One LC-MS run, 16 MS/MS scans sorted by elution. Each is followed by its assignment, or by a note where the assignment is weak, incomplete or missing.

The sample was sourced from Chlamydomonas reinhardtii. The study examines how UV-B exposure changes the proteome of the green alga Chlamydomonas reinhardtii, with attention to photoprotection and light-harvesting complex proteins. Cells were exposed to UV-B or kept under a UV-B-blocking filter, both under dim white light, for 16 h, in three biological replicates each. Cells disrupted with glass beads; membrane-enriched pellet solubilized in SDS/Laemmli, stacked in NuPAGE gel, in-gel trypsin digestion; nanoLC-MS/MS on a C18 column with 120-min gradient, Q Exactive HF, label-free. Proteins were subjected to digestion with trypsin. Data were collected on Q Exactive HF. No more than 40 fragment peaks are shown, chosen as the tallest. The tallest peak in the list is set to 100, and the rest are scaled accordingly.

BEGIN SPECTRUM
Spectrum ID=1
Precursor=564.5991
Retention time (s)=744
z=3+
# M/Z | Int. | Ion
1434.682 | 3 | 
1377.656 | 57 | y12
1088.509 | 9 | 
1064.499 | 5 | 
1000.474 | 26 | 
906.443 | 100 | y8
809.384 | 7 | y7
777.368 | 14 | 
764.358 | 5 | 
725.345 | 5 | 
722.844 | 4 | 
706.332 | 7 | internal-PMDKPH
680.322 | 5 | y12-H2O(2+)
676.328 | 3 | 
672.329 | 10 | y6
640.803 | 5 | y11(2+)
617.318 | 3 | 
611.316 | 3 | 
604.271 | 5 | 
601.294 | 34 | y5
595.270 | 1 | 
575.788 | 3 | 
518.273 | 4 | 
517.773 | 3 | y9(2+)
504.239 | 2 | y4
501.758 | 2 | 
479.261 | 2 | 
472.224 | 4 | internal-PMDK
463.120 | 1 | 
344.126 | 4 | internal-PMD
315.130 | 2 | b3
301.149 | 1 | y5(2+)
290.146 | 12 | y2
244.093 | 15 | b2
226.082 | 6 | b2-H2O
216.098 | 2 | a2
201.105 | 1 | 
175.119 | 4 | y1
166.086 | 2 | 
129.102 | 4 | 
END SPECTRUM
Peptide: (+27.99)-SQAPMDKPHAPVDDR
Est. probability: 0.90

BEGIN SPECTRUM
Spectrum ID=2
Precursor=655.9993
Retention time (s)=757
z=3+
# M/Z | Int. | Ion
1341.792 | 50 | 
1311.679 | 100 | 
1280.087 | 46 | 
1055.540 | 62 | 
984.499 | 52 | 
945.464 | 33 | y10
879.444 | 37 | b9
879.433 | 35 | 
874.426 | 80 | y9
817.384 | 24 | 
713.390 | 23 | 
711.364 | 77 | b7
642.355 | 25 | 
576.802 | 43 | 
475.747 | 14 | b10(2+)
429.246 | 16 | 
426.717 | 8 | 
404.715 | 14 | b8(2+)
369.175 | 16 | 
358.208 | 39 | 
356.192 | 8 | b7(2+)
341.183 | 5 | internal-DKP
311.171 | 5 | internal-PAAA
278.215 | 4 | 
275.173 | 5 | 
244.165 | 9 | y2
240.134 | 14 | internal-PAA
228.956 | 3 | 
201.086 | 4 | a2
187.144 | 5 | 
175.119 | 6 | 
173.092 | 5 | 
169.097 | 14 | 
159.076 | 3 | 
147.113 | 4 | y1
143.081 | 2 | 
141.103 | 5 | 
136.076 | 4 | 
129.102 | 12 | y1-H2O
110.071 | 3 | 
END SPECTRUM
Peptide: (+27.99)-AEAKPSVPAAAAGGADSDKPK
Est. probability: 0.20
Other contenders: AEAKPS(+27.99)VPAAAAGGADSDKPK, probability 0.15
The doubt is over which residue is modified.

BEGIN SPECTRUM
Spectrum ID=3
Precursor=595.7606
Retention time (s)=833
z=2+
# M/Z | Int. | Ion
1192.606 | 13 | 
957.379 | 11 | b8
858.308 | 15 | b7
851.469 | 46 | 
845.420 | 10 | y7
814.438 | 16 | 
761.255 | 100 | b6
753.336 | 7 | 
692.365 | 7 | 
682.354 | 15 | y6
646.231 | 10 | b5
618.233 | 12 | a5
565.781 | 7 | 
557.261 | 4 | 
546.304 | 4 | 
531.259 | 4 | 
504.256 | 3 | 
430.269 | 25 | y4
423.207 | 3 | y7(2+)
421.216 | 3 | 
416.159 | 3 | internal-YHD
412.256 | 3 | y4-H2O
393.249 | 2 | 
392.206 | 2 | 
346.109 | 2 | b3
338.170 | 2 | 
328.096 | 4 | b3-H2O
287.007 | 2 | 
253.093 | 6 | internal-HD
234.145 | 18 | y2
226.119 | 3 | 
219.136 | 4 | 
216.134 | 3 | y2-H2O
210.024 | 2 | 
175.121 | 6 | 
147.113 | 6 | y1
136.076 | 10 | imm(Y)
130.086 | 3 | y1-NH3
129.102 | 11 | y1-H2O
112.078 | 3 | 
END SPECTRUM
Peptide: C(+39.99)TTYHDPVSK
Est. probability: 0.70

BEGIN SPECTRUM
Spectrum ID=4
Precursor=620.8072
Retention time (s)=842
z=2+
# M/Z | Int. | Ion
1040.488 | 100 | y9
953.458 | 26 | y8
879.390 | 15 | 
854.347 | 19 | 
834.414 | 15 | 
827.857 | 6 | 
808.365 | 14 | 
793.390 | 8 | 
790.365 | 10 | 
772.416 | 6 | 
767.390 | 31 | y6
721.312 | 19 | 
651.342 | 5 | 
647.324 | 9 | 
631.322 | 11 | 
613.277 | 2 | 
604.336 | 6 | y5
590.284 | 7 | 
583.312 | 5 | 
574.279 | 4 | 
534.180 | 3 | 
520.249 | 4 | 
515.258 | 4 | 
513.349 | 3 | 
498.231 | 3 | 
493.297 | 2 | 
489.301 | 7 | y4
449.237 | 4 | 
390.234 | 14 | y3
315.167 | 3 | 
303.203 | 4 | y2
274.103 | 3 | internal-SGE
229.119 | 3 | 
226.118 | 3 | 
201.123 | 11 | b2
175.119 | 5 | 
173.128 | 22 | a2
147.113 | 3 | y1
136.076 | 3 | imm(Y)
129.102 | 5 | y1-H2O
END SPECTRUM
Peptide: SISGEYDVSK(+27.99)K
Est. probability: 0.90

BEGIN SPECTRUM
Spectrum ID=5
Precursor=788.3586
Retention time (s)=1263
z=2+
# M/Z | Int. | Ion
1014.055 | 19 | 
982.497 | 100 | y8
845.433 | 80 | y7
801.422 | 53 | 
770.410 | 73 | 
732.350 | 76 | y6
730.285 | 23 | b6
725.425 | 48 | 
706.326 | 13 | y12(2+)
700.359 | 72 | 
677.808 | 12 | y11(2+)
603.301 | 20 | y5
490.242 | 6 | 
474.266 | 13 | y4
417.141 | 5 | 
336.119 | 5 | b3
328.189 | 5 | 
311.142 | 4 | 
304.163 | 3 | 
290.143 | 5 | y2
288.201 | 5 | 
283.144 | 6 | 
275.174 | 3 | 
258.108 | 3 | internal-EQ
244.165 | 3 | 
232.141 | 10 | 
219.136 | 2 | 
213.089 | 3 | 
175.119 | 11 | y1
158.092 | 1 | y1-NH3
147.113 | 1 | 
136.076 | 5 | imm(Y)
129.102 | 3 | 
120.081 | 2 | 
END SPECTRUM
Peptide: YGDEQHLEEALDR via the M+1 peak
Est. probability: 0.99

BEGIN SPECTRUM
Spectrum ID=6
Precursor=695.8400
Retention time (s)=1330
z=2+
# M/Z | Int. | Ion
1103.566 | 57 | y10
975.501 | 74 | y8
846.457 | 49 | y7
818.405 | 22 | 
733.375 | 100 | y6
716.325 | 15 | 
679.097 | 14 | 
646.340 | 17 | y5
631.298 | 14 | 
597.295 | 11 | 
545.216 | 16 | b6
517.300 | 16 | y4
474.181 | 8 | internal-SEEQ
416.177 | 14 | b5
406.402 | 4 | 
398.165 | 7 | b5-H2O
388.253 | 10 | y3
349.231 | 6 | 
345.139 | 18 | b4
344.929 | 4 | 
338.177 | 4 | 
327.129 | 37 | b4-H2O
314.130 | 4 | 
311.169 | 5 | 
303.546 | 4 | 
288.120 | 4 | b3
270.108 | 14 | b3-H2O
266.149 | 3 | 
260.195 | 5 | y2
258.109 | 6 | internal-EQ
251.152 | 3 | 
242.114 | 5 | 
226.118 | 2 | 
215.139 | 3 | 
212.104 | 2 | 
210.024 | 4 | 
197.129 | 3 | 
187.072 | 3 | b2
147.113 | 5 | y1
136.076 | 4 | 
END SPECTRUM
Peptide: (+27.99)-SATGAELSEEQIK
Est. probability: 0.90

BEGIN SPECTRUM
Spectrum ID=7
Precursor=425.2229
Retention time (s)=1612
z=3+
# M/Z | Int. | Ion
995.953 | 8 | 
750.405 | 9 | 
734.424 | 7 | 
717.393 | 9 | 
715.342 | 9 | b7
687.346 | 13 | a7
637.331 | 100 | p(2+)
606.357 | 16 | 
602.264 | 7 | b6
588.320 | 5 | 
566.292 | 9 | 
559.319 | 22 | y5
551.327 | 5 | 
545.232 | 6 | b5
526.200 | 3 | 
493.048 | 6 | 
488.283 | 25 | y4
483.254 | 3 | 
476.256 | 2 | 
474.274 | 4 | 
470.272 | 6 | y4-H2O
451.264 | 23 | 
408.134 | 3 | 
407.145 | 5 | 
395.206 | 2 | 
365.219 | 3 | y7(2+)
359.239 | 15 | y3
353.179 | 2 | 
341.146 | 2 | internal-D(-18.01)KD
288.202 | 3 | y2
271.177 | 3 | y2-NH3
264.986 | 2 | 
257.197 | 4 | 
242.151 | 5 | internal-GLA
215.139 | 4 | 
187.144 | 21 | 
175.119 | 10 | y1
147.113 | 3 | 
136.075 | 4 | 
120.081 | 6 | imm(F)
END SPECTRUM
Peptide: GFD(-18.01)KDGLAEALR
Est. probability: 0.45
Other contenders: GFDKD(-18.01)GLAEALR, probability 0.45
The doubt is over which residue is modified.

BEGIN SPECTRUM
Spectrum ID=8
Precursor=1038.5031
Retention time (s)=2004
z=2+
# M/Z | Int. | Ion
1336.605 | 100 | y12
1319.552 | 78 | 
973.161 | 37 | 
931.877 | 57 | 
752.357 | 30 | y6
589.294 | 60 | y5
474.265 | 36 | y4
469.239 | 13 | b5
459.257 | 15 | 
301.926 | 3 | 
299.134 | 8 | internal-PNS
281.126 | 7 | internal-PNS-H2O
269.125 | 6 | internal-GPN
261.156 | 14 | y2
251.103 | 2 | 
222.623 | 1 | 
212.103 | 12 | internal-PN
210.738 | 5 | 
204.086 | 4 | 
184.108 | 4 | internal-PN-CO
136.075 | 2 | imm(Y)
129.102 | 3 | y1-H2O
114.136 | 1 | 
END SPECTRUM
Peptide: LGPNSTGIADLGNNYN(+0.98)NVNK
Est. probability: 0.80
Other contenders: LGPNSTGIADLGNNYNN(+0.98)VNK, probability 0.05
The doubt is over which residue is modified.

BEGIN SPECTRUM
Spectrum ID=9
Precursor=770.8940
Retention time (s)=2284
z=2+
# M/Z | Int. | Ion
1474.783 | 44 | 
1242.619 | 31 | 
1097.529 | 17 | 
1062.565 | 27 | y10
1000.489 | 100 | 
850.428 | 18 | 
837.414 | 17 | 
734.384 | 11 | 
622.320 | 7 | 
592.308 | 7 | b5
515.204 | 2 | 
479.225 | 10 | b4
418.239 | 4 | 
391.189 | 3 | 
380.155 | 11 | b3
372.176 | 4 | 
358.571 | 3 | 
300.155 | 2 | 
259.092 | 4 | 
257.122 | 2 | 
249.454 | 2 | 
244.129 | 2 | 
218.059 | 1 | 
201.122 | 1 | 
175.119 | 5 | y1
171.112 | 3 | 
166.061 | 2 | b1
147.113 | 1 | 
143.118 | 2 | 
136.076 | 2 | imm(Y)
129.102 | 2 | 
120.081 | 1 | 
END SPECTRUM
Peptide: (+27.99)-HVDVLVNNAGVYGR
Est. probability: 0.90

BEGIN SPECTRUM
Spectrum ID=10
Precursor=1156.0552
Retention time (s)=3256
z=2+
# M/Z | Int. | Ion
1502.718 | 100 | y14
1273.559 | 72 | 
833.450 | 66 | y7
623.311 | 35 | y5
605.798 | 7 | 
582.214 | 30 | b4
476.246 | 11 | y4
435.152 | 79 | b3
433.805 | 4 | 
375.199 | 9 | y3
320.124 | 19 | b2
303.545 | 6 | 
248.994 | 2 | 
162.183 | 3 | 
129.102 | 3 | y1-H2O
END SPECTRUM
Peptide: (+27.99)-YQDFVKPGSANQDPIFTNNK
Est. probability: 0.40

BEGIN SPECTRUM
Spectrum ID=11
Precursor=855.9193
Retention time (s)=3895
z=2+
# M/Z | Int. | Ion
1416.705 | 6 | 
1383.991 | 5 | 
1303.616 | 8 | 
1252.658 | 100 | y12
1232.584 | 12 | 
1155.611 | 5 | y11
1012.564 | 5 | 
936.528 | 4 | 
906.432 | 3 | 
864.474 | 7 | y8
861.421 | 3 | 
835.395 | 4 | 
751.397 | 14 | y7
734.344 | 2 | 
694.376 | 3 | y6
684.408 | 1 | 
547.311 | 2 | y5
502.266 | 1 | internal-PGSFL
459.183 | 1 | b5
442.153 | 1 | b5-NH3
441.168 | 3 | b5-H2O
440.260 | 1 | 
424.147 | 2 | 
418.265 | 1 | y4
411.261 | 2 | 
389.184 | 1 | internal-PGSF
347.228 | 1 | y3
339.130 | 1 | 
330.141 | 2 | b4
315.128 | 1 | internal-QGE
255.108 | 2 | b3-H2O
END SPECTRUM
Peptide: GSQGEPGSFLGFEASLK
Est. probability: 0.99

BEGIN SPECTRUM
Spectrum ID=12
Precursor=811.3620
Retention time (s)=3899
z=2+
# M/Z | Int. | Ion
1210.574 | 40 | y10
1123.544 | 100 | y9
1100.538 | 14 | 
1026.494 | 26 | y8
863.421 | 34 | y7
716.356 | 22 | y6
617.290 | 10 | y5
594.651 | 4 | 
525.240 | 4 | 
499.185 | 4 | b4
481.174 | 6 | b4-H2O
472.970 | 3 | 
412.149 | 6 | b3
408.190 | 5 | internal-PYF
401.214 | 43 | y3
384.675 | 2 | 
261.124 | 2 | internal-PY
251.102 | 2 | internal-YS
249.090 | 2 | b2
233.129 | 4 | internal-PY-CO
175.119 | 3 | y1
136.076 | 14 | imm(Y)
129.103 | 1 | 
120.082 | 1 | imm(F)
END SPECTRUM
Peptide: (+27.99)-GYYSPYFVTDPER
Est. probability: 0.85

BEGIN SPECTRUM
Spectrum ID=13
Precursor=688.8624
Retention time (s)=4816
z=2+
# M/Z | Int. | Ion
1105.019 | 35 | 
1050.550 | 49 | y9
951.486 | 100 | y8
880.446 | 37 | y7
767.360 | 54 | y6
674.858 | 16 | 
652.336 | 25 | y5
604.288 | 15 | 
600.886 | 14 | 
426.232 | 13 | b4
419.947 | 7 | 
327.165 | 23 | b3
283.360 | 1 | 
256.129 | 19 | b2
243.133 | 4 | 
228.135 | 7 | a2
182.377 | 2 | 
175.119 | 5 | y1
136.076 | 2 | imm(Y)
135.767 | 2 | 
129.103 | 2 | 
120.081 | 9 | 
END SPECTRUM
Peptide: (+27.99)-NLAVAIDQVYSR
Est. probability: 0.85

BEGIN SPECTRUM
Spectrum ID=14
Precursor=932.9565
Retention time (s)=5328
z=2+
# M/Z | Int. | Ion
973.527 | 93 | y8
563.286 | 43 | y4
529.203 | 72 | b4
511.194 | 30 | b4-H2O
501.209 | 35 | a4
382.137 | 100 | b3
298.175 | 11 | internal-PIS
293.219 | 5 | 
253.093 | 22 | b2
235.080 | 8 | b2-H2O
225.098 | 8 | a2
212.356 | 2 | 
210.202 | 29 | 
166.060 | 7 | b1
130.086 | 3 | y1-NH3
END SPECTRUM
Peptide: (+27.99)-HSEFISYPISLWTEK
Est. probability: 0.40

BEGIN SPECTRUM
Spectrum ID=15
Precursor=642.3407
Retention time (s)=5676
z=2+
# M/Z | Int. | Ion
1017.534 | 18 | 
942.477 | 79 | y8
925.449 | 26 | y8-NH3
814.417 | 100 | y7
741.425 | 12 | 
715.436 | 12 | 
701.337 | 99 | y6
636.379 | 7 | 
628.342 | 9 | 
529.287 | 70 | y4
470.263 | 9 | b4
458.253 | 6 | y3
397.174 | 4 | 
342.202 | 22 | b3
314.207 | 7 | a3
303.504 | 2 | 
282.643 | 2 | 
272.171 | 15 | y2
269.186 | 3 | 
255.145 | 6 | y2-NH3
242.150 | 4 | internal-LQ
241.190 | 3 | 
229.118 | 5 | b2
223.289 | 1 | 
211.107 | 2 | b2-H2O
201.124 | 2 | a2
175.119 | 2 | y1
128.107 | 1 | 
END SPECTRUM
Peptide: (+27.99)-SLLQLGDAWPR
Est. probability: 0.90

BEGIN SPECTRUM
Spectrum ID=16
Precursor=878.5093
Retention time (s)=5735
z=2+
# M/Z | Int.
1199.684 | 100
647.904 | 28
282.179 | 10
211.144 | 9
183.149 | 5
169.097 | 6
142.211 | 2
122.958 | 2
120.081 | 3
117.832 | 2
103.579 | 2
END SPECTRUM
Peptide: no reliable match